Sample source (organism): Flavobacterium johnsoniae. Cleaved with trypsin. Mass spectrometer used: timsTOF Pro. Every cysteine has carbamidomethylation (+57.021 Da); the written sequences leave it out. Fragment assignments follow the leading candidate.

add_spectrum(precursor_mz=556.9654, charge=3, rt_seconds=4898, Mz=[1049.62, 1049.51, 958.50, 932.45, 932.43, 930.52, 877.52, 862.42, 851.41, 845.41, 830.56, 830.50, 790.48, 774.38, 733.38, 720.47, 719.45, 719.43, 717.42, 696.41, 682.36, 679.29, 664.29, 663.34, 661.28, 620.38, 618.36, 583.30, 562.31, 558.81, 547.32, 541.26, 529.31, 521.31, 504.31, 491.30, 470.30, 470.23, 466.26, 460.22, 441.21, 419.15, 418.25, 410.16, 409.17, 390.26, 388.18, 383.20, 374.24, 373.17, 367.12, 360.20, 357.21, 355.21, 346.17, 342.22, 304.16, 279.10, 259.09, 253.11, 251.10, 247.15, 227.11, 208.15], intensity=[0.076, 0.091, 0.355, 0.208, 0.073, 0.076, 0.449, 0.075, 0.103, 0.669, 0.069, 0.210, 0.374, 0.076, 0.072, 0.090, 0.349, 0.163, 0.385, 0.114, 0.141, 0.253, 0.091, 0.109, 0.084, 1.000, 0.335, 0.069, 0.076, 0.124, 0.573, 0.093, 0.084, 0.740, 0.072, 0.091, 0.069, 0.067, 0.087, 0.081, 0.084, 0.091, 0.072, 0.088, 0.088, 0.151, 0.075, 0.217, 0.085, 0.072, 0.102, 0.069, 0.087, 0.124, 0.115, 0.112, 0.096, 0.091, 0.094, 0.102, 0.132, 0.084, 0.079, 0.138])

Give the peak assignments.
a2 (251.10); b2 (279.10); y4-17 (357.21); y4 (374.24); y5 (521.31); y6 (620.38); b6-18 (661.28); b6 (679.29); y7 (719.45); b7-18 (774.38); y8 (790.48); y9 (877.52); b9-18 (932.43); b10 (1049.51)

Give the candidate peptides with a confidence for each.
DYIETGLSAVVFGLGK (near certain, 99%)

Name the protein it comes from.
NADH dehydrogenase subunit L (SAMN05444388_101715, A0A1M5H5Y3), residues 573 to 588.

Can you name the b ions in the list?
b2, b6 and b10.

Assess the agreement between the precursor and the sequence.
Since the calculated m/z is 556.9663, the error works out to -1.6 ppm.

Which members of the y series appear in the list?
y4, y5, y6, y7, y8 and y9.